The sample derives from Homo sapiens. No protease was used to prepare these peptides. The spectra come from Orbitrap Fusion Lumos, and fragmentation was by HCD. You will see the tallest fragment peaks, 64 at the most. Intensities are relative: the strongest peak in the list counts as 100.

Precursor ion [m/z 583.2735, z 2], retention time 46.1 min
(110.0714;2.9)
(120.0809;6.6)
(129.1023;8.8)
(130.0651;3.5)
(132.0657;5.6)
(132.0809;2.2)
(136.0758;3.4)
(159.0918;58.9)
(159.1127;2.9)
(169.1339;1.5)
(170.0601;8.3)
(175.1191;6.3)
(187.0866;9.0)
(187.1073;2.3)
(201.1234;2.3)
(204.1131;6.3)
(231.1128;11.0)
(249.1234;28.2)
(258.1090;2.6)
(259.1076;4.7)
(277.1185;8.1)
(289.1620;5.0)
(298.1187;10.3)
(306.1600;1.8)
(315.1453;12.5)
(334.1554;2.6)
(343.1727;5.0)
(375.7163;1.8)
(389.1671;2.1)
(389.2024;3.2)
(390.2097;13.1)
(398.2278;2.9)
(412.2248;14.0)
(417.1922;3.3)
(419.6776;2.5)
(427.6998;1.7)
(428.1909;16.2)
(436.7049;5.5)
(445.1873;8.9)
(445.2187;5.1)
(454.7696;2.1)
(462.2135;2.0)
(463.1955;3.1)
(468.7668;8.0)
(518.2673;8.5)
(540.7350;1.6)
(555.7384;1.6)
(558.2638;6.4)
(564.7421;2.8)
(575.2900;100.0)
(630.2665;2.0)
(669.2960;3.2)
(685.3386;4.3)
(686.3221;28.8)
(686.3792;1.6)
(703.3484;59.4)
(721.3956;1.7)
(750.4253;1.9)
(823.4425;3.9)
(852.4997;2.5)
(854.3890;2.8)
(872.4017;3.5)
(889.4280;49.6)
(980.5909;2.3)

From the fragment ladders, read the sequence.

Since the precursor at m/z 583.2735 has charge 2+, its neutral mass is 1164.532 Da.

y ladder, read from the C-terminal end, beginning with water plus a proton (19.018):
y1 175.1191: +156.1013 = R
y2 289.1620: +114.0429 = N
y3 390.2097: +101.0477 = T
y4 518.2673: +128.0576 = Q
y5 575.2900: +57.0227 = G
y6 703.3484: +128.0584 = Q
y7 889.4280: +186.0796 = W
Delta mass, final y ion to intact peptide (MH+): 276.11 = a gap that could be E + F

With a proton (1.007) as the starting point, the b ladder from the N-terminus reads:
b2 277.1185: +276.1112 = a gap that could be E + F
b3 463.1955: +186.0770 = W

Result: <276.1112>WQGQTNR, incomplete where a mass is shown.

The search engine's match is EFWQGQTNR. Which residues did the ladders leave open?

EF weighs 276.111, for the gap of 276.1112.
Total: 1164.531 Da calculated, 1164.532 Da from the precursor.

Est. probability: 99%
Fragment annotation: {"y5": 575.2900, "y6": 703.3484, "W immonium": 159.0918, "y7": 889.4280, "y6-NH3": 686.3221, "a2": 249.1234, "y3": 390.2097, "internal WQ": 315.1453, "b3-H2O": 445.1873, "y4": 518.2673, "b2": 277.1185, "F immonium": 120.0809, "y5-NH3": 558.2638, "y1": 175.1191, "y7-NH3++": 436.7049, "y7++": 445.2187, "y2": 289.1620, "y6-H2O++": 343.1727, "b2-H2O": 259.1076, "y6-H2O": 685.3386, "y7-NH3": 872.4017, "b3": 463.1955, "internal FW": 334.1554, "internal FWQ": 462.2135, "b5-H2O": 630.2665, "internal FW-CO": 306.1600}